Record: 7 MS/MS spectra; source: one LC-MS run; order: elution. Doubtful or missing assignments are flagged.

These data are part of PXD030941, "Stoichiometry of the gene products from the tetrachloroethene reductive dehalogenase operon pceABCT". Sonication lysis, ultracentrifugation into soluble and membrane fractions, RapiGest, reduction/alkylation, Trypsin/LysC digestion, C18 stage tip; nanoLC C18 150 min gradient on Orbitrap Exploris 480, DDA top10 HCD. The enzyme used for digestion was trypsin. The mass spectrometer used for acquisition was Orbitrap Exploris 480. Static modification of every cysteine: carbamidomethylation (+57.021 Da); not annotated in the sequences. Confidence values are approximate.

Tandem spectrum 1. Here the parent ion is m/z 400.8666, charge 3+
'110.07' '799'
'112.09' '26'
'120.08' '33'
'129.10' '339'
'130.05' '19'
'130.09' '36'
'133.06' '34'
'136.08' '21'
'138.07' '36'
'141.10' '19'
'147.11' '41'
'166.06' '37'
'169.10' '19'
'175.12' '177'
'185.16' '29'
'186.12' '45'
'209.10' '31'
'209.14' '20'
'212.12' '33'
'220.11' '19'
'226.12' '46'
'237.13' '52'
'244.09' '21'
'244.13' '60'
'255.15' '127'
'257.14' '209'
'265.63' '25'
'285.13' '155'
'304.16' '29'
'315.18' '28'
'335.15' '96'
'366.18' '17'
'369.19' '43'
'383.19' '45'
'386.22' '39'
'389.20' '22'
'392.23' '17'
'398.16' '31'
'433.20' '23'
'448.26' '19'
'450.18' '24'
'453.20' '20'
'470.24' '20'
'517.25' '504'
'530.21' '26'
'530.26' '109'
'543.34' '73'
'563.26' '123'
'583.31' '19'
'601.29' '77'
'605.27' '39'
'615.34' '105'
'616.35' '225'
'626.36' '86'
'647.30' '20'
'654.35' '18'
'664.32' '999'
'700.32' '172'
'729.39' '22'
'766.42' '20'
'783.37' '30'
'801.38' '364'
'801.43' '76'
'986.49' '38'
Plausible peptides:
#1 DQIDKAPEER (prob. 90%)
PTMs: none; Theoretical neutral mass: 1199.5782 Da; Order not fixed by the main ion series: D1-Q2, I3-D4
Assignments:
'110.07' '799' n/a
'112.09' '26' Imm-R-NH3
'120.08' '33' n/a
'129.10' '339' n/a
'130.05' '19' n/a
'130.09' '36' n/a
'133.06' '34' n/a
'136.08' '21' n/a
'138.07' '36' n/a
'141.10' '19' n/a
'147.11' '41' n/a
'166.06' '37' n/a
'169.10' '19' n/a
'175.12' '177' y1
'185.16' '29' n/a
'186.12' '45' n/a
'209.10' '31' n/a
'209.14' '20' n/a
'212.12' '33' n/a
'220.11' '19' n/a
'226.12' '46' n/a
'237.13' '52' n/a
'244.09' '21' b2
'244.13' '60' n/a
'255.15' '127' n/a
'257.14' '209' n/a
'265.63' '25' y4^2
'285.13' '155' n/a
'304.16' '29' y2
'315.18' '28' n/a
'335.15' '96' n/a
'366.18' '17' n/a
'369.19' '43' n/a
'383.19' '45' n/a
'386.22' '39' n/a
'389.20' '22' n/a
'392.23' '17' n/a
'398.16' '31' n/a
'433.20' '23' y3
'448.26' '19' n/a
'450.18' '24' n/a
'453.20' '20' n/a
'470.24' '20' y8-H2O^2
'517.25' '504' n/a
'530.21' '26' n/a
'530.26' '109' y4
'543.34' '73' n/a
'563.26' '123' n/a
'583.31' '19' n/a
'601.29' '77' y5
'605.27' '39' n/a
'615.34' '105' n/a
'616.35' '225' n/a
'626.36' '86' n/a
'647.30' '20' n/a
'654.35' '18' n/a
'664.32' '999' n/a
'700.32' '172' n/a
'729.39' '22' y6
'766.42' '20' n/a
'783.37' '30' n/a
'801.38' '364' n/a
'801.43' '76' n/a
'986.49' '38' n/a

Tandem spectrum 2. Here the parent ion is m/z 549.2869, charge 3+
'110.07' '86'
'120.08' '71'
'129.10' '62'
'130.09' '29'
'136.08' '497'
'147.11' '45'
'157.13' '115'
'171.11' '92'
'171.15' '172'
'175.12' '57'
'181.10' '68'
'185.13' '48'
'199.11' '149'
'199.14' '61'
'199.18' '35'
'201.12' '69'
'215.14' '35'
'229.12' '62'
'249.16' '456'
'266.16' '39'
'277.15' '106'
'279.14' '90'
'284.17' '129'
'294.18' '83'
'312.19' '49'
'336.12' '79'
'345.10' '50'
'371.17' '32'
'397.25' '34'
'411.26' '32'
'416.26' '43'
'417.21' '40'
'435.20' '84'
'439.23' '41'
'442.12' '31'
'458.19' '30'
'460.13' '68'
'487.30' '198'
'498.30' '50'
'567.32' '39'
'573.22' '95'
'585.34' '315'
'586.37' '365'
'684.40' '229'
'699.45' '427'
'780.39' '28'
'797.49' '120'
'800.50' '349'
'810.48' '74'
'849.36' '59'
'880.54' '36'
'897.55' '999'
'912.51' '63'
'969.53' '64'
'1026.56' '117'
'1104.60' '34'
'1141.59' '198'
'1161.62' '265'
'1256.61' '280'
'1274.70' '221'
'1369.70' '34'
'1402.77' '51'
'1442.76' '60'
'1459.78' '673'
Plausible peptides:
#1 YIIDDGGDLVSTLHK (prob. 99%)
PTMs: none; Theoretical neutral mass: 1644.8359 Da; Order not fixed by the main ion series: Y1-I2
Assignments:
'110.07' '86' Imm-H
'120.08' '71' n/a
'129.10' '62' y1-H2O
'130.09' '29' y1-NH3
'136.08' '497' Imm-Y
'147.11' '45' y1
'157.13' '115' n/a
'171.11' '92' n/a
'171.15' '172' n/a
'175.12' '57' n/a
'181.10' '68' n/a
'185.13' '48' n/a
'199.11' '149' n/a
'199.14' '61' n/a
'199.18' '35' n/a
'201.12' '69' n/a
'215.14' '35' n/a
'229.12' '62' n/a
'249.16' '456' a2
'266.16' '39' y2-H2O
'277.15' '106' b2
'279.14' '90' n/a
'284.17' '129' y2
'294.18' '83' n/a
'312.19' '49' n/a
'336.12' '79' n/a
'345.10' '50' int(DDGG)
'371.17' '32' n/a
'397.25' '34' y3
'411.26' '32' n/a
'416.26' '43' n/a
'417.21' '40' n/a
'435.20' '84' n/a
'439.23' '41' int(STLH)
'442.12' '31' n/a
'458.19' '30' n/a
'460.13' '68' n/a
'487.30' '198' n/a
'498.30' '50' y4
'567.32' '39' y5-H2O
'573.22' '95' n/a
'585.34' '315' y5
'586.37' '365' n/a
'684.40' '229' y6
'699.45' '427' n/a
'780.39' '28' n/a
'797.49' '120' y7
'800.50' '349' n/a
'810.48' '74' n/a
'849.36' '59' b8
'880.54' '36' n/a
'897.55' '999' n/a
'912.51' '63' y8
'969.53' '64' y9
'1026.56' '117' y10
'1104.60' '34' n/a
'1141.59' '198' y11
'1161.62' '265' n/a
'1256.61' '280' y12
'1274.70' '221' n/a
'1369.70' '34' y13
'1402.77' '51' n/a
'1442.76' '60' n/a
'1459.78' '673' n/a

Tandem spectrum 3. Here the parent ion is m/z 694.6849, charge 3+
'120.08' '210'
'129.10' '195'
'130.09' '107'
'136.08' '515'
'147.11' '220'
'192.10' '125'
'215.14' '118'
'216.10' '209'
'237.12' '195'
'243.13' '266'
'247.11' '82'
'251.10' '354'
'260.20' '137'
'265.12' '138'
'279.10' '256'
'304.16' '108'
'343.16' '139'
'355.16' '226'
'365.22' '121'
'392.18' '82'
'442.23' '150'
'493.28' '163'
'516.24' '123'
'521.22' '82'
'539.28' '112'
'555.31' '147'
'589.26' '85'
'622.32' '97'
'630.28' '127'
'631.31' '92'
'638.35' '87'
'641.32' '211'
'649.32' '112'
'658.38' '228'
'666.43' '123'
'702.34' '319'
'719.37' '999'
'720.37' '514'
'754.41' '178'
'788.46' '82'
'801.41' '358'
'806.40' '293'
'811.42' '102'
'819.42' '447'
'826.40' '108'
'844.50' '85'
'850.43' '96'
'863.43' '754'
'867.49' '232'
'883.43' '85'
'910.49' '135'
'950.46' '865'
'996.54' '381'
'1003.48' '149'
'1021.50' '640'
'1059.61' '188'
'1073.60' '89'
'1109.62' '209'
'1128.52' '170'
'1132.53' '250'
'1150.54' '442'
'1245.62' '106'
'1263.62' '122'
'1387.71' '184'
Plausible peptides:
#1 YTIDGVAVIEASGSPEQFAK (prob. 99%)
PTMs: none; Theoretical neutral mass: 2081.0317 Da; Order not fixed by the main ion series: Y1-T2, I3-V6, A7-V8, F18-A19
Assignments:
'120.08' '210' Imm-F
'129.10' '195' y1-H2O
'130.09' '107' y1-NH3
'136.08' '515' Imm-Y
'147.11' '220' y1
'192.10' '125' n/a
'215.14' '118' int(TI)
'216.10' '209' int(ASG)
'237.12' '195' a2
'243.13' '266' int(IE)
'247.11' '82' b2-H2O
'251.10' '354' n/a
'260.20' '137' n/a
'265.12' '138' b2
'279.10' '256' n/a
'304.16' '108' n/a
'343.16' '139' int(DGVA)
'355.16' '226' int(PEQ)
'365.22' '121' y3
'392.18' '82' n/a
'442.23' '150' n/a
'493.28' '163' y4
'516.24' '123' n/a
'521.22' '82' n/a
'539.28' '112' n/a
'555.31' '147' n/a
'589.26' '85' n/a
'622.32' '97' y5
'630.28' '127' n/a
'631.31' '92' b6-H2O
'638.35' '87' n/a
'641.32' '211' n/a
'649.32' '112' b6
'658.38' '228' n/a
'666.43' '123' n/a
'702.34' '319' b7-H2O
'719.37' '999' y6
'720.37' '514' n/a
'754.41' '178' n/a
'788.46' '82' n/a
'801.41' '358' b8-H2O
'806.40' '293' y7
'811.42' '102' n/a
'819.42' '447' b8
'826.40' '108' n/a
'844.50' '85' n/a
'850.43' '96' n/a
'863.43' '754' y8
'867.49' '232' n/a
'883.43' '85' n/a
'910.49' '135' n/a
'950.46' '865' y9
'996.54' '381' n/a
'1003.48' '149' y10-H2O
'1021.50' '640' y10
'1059.61' '188' n/a
'1073.60' '89' n/a
'1109.62' '209' n/a
'1128.52' '170' n/a
'1132.53' '250' y11-H2O
'1150.54' '442' y11
'1245.62' '106' y12-H2O
'1263.62' '122' y12
'1387.71' '184' n/a

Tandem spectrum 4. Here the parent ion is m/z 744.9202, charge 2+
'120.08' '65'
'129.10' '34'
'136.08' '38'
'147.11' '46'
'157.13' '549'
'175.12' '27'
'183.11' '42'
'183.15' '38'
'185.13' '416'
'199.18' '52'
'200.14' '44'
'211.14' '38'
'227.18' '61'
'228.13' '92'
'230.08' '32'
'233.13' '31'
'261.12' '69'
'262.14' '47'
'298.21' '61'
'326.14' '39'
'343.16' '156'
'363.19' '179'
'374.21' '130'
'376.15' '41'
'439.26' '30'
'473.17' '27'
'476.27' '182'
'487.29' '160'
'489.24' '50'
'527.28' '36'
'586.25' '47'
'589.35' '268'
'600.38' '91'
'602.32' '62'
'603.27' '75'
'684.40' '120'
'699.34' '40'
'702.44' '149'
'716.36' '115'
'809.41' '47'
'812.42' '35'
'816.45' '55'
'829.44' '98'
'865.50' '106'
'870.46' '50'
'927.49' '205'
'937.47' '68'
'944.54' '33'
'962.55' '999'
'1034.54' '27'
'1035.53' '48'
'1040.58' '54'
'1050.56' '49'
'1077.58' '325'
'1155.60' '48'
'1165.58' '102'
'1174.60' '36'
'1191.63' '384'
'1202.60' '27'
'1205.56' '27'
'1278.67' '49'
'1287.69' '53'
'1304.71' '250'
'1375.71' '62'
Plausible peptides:
#1 AILNDPYILITDK (prob. 99%)
PTMs: none; Theoretical neutral mass: 1487.8235 Da; Order not fixed by the main ion series: A1-I2
Assignments:
'120.08' '65' n/a
'129.10' '34' y1-H2O
'136.08' '38' Imm-Y
'147.11' '46' y1
'157.13' '549' a2
'175.12' '27' n/a
'183.11' '42' n/a
'183.15' '38' n/a
'185.13' '416' b2
'199.18' '52' int(IL-CO)
'200.14' '44' int(LN-CO)
'211.14' '38' n/a
'227.18' '61' int(IL)
'228.13' '92' int(LN)
'230.08' '32' int(ND)
'233.13' '31' int(PY-CO)
'261.12' '69' int(PY)
'262.14' '47' y2
'298.21' '61' b3
'326.14' '39' n/a
'343.16' '156' int(LND)
'363.19' '179' y3
'374.21' '130' int(PYI)
'376.15' '41' int(DPY)
'439.26' '30' n/a
'473.17' '27' n/a
'476.27' '182' y4
'487.29' '160' int(PYIL)
'489.24' '50' int(DPYI)
'527.28' '36' b5
'586.25' '47' n/a
'589.35' '268' y5
'600.38' '91' int(PYILI)
'602.32' '62' n/a
'603.27' '75' n/a
'684.40' '120' n/a
'699.34' '40' n/a
'702.44' '149' y6
'716.36' '115' n/a
'809.41' '47' n/a
'812.42' '35' n/a
'816.45' '55' n/a
'829.44' '98' n/a
'865.50' '106' y7
'870.46' '50' n/a
'927.49' '205' n/a
'937.47' '68' n/a
'944.54' '33' y8-H2O
'962.55' '999' y8
'1034.54' '27' n/a
'1035.53' '48' n/a
'1040.58' '54' n/a
'1050.56' '49' n/a
'1077.58' '325' y9
'1155.60' '48' n/a
'1165.58' '102' n/a
'1174.60' '36' y10-NH3
'1191.63' '384' y10
'1202.60' '27' n/a
'1205.56' '27' n/a
'1278.67' '49' n/a
'1287.69' '53' y11-NH3
'1304.71' '250' y11
'1375.71' '62' n/a

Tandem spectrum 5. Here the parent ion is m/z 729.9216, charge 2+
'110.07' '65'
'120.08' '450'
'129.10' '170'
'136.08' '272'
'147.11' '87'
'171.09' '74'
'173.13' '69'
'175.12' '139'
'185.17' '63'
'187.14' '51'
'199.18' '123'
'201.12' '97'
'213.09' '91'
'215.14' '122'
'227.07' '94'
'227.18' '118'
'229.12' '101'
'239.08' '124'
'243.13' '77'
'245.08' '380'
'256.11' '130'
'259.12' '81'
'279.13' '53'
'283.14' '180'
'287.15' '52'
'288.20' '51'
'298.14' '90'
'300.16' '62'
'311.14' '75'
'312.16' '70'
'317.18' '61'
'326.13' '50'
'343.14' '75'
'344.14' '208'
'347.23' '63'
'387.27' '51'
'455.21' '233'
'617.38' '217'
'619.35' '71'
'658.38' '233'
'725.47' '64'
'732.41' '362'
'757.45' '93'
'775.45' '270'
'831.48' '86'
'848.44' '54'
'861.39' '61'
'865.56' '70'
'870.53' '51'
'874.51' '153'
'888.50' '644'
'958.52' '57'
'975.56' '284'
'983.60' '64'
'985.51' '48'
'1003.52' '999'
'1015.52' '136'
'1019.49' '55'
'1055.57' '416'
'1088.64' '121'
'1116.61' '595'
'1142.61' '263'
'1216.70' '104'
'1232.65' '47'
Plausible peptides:
#1 ELGALTVGVVTRPF (prob. 85%)
#2 another sequence or form (prob. 15%)
PTMs: none; Theoretical neutral mass: 1457.8242 Da; Order not fixed by the main ion series: E1-L2, G8-V9, V10-F14
Assignments:
'110.07' '65' n/a
'120.08' '450' Imm-F
'129.10' '170' n/a
'136.08' '272' n/a
'147.11' '87' n/a
'171.09' '74' n/a
'173.13' '69' n/a
'175.12' '139' n/a
'185.17' '63' n/a
'187.14' '51' n/a
'199.18' '123' n/a
'201.12' '97' n/a
'213.09' '91' n/a
'215.14' '122' a2
'227.07' '94' n/a
'227.18' '118' n/a
'229.12' '101' n/a
'239.08' '124' n/a
'243.13' '77' b2
'245.08' '380' n/a
'256.11' '130' n/a
'259.12' '81' n/a
'279.13' '53' n/a
'283.14' '180' n/a
'287.15' '52' n/a
'288.20' '51' n/a
'298.14' '90' n/a
'300.16' '62' b3
'311.14' '75' n/a
'312.16' '70' n/a
'317.18' '61' n/a
'326.13' '50' n/a
'343.14' '75' n/a
'344.14' '208' n/a
'347.23' '63' n/a
'387.27' '51' n/a
'455.21' '233' n/a
'617.38' '217' n/a
'619.35' '71' y5
'658.38' '233' n/a
'725.47' '64' n/a
'732.41' '362' n/a
'757.45' '93' n/a
'775.45' '270' y7
'831.48' '86' n/a
'848.44' '54' n/a
'861.39' '61' n/a
'865.56' '70' n/a
'870.53' '51' n/a
'874.51' '153' y8
'888.50' '644' n/a
'958.52' '57' n/a
'975.56' '284' y9
'983.60' '64' n/a
'985.51' '48' n/a
'1003.52' '999' n/a
'1015.52' '136' n/a
'1019.49' '55' n/a
'1055.57' '416' n/a
'1088.64' '121' y10
'1116.61' '595' n/a
'1142.61' '263' n/a
'1216.70' '104' y12
'1232.65' '47' n/a

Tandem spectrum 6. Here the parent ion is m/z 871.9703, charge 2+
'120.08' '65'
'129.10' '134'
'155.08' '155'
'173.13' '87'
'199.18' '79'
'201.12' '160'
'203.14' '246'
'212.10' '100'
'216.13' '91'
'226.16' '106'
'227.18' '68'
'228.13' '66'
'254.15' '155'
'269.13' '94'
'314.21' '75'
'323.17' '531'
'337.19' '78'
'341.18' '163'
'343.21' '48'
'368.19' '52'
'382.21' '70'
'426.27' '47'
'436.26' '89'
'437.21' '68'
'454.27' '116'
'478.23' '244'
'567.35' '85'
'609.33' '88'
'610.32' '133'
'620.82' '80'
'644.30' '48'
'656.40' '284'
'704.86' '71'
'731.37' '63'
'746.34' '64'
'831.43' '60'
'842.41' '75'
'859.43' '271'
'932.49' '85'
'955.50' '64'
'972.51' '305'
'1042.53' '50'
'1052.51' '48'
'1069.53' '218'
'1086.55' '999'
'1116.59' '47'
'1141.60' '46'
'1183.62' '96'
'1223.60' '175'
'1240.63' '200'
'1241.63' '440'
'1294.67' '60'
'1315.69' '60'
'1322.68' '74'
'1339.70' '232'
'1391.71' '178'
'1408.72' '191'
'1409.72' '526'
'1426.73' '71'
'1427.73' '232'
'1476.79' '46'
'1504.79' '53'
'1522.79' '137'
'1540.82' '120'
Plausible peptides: unidentified

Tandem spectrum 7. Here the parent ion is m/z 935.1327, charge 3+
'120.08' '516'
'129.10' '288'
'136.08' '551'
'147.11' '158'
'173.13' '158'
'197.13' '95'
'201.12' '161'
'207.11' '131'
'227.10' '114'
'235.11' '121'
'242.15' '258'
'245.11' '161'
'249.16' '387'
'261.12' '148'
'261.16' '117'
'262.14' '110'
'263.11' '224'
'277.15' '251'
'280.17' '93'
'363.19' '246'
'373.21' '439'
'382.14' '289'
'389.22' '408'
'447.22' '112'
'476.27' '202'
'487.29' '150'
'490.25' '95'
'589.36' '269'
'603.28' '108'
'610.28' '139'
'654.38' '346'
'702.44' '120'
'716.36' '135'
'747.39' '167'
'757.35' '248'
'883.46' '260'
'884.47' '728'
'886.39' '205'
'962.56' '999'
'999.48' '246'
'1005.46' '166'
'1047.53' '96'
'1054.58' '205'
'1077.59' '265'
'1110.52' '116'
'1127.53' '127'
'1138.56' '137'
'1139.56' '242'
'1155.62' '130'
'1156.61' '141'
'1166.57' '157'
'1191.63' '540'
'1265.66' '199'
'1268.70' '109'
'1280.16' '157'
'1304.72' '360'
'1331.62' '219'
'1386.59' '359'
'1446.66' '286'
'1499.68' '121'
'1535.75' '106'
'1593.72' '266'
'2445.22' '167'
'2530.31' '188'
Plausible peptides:
#1 AYM(ox)ITDTDKMEAILNDPYILITDK (prob. 95%)
PTMs: oxidation on M3; Theoretical neutral mass: 2802.3707 Da; Order not fixed by the main ion series: A1-Y2, I4-A12, P17-Y18
Assignments:
'120.08' '516' n/a
'129.10' '288' y1-H2O
'136.08' '551' Imm-Y
'147.11' '158' y1
'173.13' '158' n/a
'197.13' '95' n/a
'201.12' '161' n/a
'207.11' '131' a2
'227.10' '114' n/a
'235.11' '121' b2
'242.15' '258' n/a
'245.11' '161' y2-NH3
'249.16' '387' n/a
'261.12' '148' n/a
'261.16' '117' n/a
'262.14' '110' y2
'263.11' '224' n/a
'277.15' '251' n/a
'280.17' '93' n/a
'363.19' '246' y3
'373.21' '439' n/a
'382.14' '289' b3
'389.22' '408' n/a
'447.22' '112' n/a
'476.27' '202' y4
'487.29' '150' int(PYIL)
'490.25' '95' n/a
'589.36' '269' y5
'603.28' '108' n/a
'610.28' '139' n/a
'654.38' '346' n/a
'702.44' '120' y6
'716.36' '135' n/a
'747.39' '167' n/a
'757.35' '248' n/a
'883.46' '260' n/a
'884.47' '728' n/a
'886.39' '205' n/a
'962.56' '999' y8
'999.48' '246' n/a
'1005.46' '166' n/a
'1047.53' '96' n/a
'1054.58' '205' n/a
'1077.59' '265' y9
'1110.52' '116' n/a
'1127.53' '127' n/a
'1138.56' '137' n/a
'1139.56' '242' n/a
'1155.62' '130' n/a
'1156.61' '141' n/a
'1166.57' '157' n/a
'1191.63' '540' y10
'1265.66' '199' n/a
'1268.70' '109' n/a
'1280.16' '157' n/a
'1304.72' '360' y11
'1331.62' '219' n/a
'1386.59' '359' b12
'1446.66' '286' n/a
'1499.68' '121' b13
'1535.75' '106' n/a
'1593.72' '266' n/a
'2445.22' '167' n/a
'2530.31' '188' n/a